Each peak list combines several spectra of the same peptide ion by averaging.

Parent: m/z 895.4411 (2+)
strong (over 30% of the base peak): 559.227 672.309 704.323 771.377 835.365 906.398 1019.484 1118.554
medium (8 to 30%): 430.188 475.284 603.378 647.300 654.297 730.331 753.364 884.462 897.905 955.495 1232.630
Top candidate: SVDQEIVIAMGSNVGDR, secure
PTMs: none
Molecular formula: C73H124N22O28S
Share of listed intensity explained: 87%
Backbone bonds with an ion: 8 of 16
Fragment matches:
y6+ 647.300
y7+ 704.323
y8+ 835.365
y9+ 906.398
y10+ 1019.484
y11+ 1118.554
b4+ 430.188
b5+ 559.227
b6+ 672.309
b7+ 771.377
b8+ 884.462
b9+ 955.495
b6-H2O+ 654.297
b7-H2O+ 753.364

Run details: Sample species: Zea mays. MS/MS fragmentation: CID.